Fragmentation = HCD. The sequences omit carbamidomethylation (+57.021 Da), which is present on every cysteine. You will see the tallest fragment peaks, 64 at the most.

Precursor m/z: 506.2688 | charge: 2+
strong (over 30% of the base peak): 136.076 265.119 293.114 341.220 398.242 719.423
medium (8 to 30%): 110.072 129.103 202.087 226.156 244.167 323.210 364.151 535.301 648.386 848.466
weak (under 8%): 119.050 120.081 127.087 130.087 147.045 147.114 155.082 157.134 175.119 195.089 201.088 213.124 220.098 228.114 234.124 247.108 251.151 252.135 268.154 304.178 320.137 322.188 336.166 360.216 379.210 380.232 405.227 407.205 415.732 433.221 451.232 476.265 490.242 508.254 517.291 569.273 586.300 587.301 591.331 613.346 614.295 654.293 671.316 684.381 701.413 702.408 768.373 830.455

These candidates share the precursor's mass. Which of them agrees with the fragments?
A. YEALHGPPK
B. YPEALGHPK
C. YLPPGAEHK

A, YEALHGPPK.

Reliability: 0.99
Ion assignments: immonium Y = 136.076, a(2) = 265.119, y(7) = 719.423, y(4) = 398.242, y(3) = 341.220, b(2) = 293.114, y(5) = 535.301, b(3) = 364.151, y(2) = 244.167, y(8) = 848.466, y(6) = 648.386, immonium H = 110.072, y(3)-18 = 323.210, y(1)-18 = 129.103, y(2)-18 = 226.156, int(GP) = 155.082, int(ALHG) = 379.210, y(1) = 147.114, b(6) = 671.316, y(8)-18 = 830.455, y(7)^2+ = 360.216, int(ALH) = 322.188, int(GP-28) = 127.087, y(8)-18^2+ = 415.732, y(5)^2+ = 268.154, y(4)-18 = 380.232, y(1)-17 = 130.087, int(HG) = 195.089, a(5) = 586.300, int(GPP) = 252.135, b(6)^2+ = 336.166, int(LHGP) = 405.227, b(7) = 768.373, b(5) = 614.295, int(LH) = 251.151, int(EA) = 201.088, int(EALH) = 451.232